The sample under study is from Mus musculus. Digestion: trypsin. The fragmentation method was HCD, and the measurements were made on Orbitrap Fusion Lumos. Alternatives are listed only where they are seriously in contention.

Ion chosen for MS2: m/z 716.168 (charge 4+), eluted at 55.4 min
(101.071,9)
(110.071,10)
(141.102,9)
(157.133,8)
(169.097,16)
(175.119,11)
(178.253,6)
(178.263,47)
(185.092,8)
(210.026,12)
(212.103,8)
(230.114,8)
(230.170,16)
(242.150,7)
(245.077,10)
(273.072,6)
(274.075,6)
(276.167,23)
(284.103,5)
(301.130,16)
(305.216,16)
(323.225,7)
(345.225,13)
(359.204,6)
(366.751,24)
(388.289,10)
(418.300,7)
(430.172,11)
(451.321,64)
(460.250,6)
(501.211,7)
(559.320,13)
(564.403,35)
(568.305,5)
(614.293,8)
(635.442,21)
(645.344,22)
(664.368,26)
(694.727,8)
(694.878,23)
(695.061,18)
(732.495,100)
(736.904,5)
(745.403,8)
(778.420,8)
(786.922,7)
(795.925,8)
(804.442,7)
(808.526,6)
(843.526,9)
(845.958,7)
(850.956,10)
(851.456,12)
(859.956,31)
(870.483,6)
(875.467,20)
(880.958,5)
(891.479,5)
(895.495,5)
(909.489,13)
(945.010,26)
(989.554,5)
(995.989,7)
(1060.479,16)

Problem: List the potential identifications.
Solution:
* YHEALAK(+304.21)GDVTTQVALQPALK(+304.21) 99%

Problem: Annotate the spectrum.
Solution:
m/z 451.321: y1
m/z 564.403: y2
m/z 635.442: y3
m/z 732.495: y4
m/z 366.751: y4^2+
m/z 301.130: b2
m/z 430.172: b3
m/z 501.211: b4
m/z 614.293: b5
m/z 559.320: b7^2+
m/z 645.344: b9^2+
m/z 694.878: b10^2+
m/z 745.403: b11^2+
m/z 795.925: b12^2+
m/z 859.956: b13^2+
m/z 909.489: b14^2+
m/z 945.010: b15^2+
m/z 804.442: b20^3+
m/z 843.526: y5-NH3
m/z 786.922: b12-H2O^2+
m/z 850.956: b13-H2O^2+
m/z 141.102: int PA-CO
m/z 169.097: int PA
m/z 212.103: int TQ-H2O
m/z 230.114: int TQ
m/z 242.150: int LQ
m/z 101.071: Imm-Q
m/z 110.071: Imm-H
m/z 305.216: intact tag
m/z 851.456: b13-H2O^2+ M+1